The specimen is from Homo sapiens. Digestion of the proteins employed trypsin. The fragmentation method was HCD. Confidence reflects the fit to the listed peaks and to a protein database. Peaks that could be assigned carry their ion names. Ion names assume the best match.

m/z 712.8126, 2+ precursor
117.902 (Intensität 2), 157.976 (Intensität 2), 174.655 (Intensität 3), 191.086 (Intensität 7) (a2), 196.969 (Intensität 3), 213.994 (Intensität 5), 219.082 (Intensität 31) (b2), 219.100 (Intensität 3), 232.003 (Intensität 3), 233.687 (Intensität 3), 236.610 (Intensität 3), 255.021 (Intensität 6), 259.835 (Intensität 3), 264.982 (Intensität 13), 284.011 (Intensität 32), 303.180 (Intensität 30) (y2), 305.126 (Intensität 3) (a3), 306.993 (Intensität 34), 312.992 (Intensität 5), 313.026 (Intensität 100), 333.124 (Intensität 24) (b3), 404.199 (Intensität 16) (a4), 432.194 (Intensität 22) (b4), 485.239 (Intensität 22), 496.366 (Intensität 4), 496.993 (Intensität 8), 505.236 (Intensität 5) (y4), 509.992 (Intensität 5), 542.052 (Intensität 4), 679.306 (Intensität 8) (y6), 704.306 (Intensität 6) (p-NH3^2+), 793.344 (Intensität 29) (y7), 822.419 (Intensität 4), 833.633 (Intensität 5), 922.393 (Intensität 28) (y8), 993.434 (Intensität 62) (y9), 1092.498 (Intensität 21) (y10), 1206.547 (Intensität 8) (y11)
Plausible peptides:
  M[+15.9949]ANVAENSSSDQR: 99%
Theoretical neutral mass: 1423.5998 Da | Share of listed intensity explained: 52% | Bond coverage: 8 of 12 | Organism: Homo sapiens